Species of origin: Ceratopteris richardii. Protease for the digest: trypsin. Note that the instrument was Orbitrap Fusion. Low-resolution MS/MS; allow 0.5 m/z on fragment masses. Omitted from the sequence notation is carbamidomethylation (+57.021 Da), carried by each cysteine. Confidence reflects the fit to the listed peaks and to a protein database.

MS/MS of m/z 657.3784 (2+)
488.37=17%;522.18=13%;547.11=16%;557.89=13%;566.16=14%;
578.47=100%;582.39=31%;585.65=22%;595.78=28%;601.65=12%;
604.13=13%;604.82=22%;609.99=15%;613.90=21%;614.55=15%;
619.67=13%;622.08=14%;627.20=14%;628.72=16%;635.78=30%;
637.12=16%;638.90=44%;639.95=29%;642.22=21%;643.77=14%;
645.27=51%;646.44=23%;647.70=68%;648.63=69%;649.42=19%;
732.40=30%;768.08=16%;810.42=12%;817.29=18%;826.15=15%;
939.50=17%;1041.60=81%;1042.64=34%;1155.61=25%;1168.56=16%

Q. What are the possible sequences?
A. SANPVIMLLDLK - high

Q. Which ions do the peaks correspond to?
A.
mz,ion
488.37,y4
732.40,y6
1041.60,y9
1155.61,y10
578.47,y10++
613.90,y11++
582.39,b6
939.50,b9
648.63,precursor-H2O++
1042.64,y9 M+1

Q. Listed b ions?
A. b6 and b9.

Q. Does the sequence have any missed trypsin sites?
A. No, none.

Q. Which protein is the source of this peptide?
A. Cytochrome P450 (KP509_30G051500, A0A8T2R436), residues 76 to 87; it is shared, with other genes numbering 2.

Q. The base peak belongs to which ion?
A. Ion: y10++. m/z: 578.47. Corresponds to the last 10 residues (NPVIMLLDLK), charge 2+.